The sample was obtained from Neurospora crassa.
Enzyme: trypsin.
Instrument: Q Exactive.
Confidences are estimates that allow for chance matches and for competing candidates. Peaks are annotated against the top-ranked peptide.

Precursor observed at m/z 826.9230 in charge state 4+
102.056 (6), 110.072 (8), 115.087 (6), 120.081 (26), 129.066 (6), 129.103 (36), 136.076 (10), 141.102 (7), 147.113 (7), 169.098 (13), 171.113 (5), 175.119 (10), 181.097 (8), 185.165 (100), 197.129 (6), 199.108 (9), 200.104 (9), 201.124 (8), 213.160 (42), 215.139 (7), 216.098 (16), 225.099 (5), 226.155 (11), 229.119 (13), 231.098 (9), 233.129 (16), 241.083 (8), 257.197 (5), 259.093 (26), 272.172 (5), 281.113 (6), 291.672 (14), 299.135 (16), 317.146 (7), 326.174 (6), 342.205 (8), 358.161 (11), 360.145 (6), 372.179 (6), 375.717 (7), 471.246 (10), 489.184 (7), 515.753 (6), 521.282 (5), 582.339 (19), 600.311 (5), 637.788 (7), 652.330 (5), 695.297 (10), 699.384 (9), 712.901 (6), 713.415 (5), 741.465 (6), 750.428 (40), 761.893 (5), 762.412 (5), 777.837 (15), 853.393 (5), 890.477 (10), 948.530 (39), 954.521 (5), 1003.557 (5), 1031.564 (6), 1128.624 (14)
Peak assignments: 175.119 (y1 +R), 272.172 (y2 +P), 582.339 (y6), 291.672 (y6^2), 750.428 (y8 +PA), 375.717 (y8^2), 948.530 (y10 +PT), 761.893 (y15^2), 213.160 (b2 +IV), 342.205 (b3 +E), 471.246 (b4 +E), 1031.564 (y11-H3PO4), 1128.624 (y12-H3PO4), 712.901 (y15-H3PO4^2), 890.477 (y18-H3PO4^2), 954.521 (y19-H3PO4^2), 185.165 (a2), 141.102 (internal-AP-CO), 169.098 (internal-AP), 171.113 (internal-PT-CO), 181.097 (internal-PT-H2O), 197.129 (internal-IT-H2O), 199.108 (internal-PT), 201.124 (internal-VE-CO), 215.139 (internal-IT), 226.155 (internal-KP), 229.119 (internal-VE), 231.098 (internal-TE), 241.083 (internal-EE-H2O), 257.197 (internal-KK), 259.093 (internal-EE), 358.161 (internal-VEE), 372.179 (internal-EEI), 489.184 (internal-TEEE), 652.330 (internal-PEEPKA), 102.056 (Imm-E)
Sequences that fit:
- IVEEITEEEVKKPEEPKAPT[+79.9663]PTPAPAAAPR - 0.90
PTMs: phosphorylation on T20
Formula: C143H235N36O51P
Calculated mass: 3303.6640 Da
Precursor mass error: -0.3 ppm
Backbone bonds with an ion: 9 of 29
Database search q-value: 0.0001
Source protein: NTF2 and RRM domain-containing protein (NCU07574, Q7S118)
Species: Neurospora crassa